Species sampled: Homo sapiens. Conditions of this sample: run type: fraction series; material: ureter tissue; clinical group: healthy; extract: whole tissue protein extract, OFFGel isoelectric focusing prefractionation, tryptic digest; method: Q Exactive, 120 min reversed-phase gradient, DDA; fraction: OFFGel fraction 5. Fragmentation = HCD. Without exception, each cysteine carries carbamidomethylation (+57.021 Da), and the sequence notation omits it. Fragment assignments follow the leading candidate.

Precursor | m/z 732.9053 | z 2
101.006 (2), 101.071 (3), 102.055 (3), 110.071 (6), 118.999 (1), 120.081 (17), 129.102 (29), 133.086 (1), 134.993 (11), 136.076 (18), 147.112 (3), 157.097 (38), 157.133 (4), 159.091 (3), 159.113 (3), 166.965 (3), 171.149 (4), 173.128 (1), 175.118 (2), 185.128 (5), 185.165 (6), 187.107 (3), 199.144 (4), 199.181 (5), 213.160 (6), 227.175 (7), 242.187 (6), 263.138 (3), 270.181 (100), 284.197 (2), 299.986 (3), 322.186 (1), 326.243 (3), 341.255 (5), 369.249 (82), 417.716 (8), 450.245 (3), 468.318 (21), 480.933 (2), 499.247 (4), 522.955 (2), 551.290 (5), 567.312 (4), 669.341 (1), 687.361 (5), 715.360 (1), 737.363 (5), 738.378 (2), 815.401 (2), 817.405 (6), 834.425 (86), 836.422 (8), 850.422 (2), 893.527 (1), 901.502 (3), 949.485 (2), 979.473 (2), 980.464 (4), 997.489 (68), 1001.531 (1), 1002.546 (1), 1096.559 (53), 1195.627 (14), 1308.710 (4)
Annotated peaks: y2 (322.186), y3 (450.245), y4 (551.290), y6 (834.425), y6^2 (417.716), y7 (997.489), y7^2 (499.247), y8 (1096.559), y9 (1195.627), y10 (1308.710), b1 (157.097), b2 (270.181), b3 (369.249), b4 (468.318), y6-NH3 (817.405), y7-H2O (979.473), y7-NH3 (980.464), a1 (129.102), a2 (242.187), a3 (341.255), internal VV-CO (171.149), internal LV-CO (185.165), internal VV (199.144), internal LV (213.160), internal VY (263.138), imm. Q (101.071), imm. F (120.081), imm. Y (136.076), imm. W (159.091)
Proposed peptides:
1. [Carbamyl]-LLVVYPWTQRF (99%)
Calculated monoisotopic mass: 1463.7925 Da; Explained intensity: 85%; Observed mass: 1463.796 Da; Order taken from the database: P6-W7, R10-F11